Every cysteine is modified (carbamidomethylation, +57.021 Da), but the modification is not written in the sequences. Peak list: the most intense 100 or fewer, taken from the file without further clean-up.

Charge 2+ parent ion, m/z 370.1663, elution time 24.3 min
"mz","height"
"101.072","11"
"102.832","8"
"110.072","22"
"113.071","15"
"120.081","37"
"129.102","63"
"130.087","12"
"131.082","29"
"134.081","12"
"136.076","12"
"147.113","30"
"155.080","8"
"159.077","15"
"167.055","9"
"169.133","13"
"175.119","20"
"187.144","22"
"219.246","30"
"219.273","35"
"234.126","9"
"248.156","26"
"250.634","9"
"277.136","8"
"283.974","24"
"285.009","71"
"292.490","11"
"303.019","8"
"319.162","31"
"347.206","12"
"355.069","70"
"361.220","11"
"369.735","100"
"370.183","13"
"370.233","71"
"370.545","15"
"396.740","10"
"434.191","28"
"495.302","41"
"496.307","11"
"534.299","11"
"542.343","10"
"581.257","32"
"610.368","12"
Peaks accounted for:
y1+ +K 147.11
y3+ +GD 319.16
y4+ +D 434.19
y5+ +F 581.26
b2+ +GT 159.08
y1-H2O+ 129.10
y1-NH3+ 130.09
a2+ 131.08
Imm-F 120.08
Possible sequences:
  GTFDGDK (prob. 0.95)
Molecular formula: C31H46N8O13; Bond coverage: 4 of 6; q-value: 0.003; From protein: Pumilio homolog 1 (PUM1, Q14671); Position in protein: 259-265; Organism: Homo sapiens; Observed mass: 738.318 Da; Order not fixed by the main ion series: G1-T2, G5-D6

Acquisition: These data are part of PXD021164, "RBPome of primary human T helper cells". This sample is of Homo sapiens origin. Sample details: material: induced regulatory CD4+ T cells; treatment: UV crosslinking; extract: oligo-dT RNA interactome capture eluate, RNase treated. The protease here was trypsin. MS instrument: Q Exactive HF | fragmentation: HCD.